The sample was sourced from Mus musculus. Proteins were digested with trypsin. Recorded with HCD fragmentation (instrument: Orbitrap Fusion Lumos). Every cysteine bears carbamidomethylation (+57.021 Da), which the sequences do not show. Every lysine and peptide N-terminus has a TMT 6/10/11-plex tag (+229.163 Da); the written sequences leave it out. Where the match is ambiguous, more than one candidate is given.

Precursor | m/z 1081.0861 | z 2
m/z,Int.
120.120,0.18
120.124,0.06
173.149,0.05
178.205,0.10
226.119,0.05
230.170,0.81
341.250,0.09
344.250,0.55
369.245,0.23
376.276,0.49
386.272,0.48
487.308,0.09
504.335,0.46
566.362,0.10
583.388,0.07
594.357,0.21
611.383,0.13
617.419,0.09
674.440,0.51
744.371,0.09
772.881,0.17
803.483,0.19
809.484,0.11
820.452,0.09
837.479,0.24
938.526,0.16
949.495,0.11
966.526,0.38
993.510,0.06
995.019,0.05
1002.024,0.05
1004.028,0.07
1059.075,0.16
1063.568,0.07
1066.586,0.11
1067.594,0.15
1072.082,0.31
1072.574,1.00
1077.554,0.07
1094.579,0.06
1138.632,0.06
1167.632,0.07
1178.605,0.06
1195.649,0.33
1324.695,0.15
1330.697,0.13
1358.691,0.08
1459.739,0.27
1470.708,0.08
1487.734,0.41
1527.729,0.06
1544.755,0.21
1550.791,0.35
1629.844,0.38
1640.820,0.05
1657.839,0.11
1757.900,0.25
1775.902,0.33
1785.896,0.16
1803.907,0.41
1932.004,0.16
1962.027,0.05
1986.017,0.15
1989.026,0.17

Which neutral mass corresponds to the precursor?
Evaluating 2 × (m/z − 1.00728) gives 2160.158 Da.

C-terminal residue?
Residue: lysine (K).

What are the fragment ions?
{"376.276": "y1", "504.335": "y2", "617.419": "y3", "674.440": "y4", "803.483": "y5", "1067.594": "y7", "1138.632": "y8", "1324.695": "y10", "1550.791": "y12", "1775.902": "y14", "386.272": "b1", "611.383": "b3", "837.479": "b5", "966.526": "b6", "1094.579": "b8", "1358.691": "b10", "1487.734": "b11", "744.371": "b11 2+", "1544.755": "b12", "772.881": "b12 2+", "1657.839": "b13", "1785.896": "b14", "487.308": "y2-NH3", "1757.900": "y14-H2O", "594.357": "b3-NH3", "820.452": "b5-NH3", "949.495": "b6-NH3", "1077.554": "b8-NH3", "1178.605": "b9-NH3", "1470.708": "b11-NH3", "1527.729": "b12-NH3", "1640.820": "b13-NH3", "583.388": "a3", "809.484": "a5", "938.526": "a6", "1066.586": "a8", "1330.697": "a10", "1459.739": "a11", "1629.844": "a13", "1072.082": "parent-H2O 2+", "1072.574": "parent-NH3 2+", "226.119": "internal PQ", "230.170": "cleaved tag"}

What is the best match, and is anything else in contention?
1) RPQPEEGATYEGIQK, 99%

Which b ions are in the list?
b1, b3, b5, b6, b8, b10, b11, b12, b13 and b14.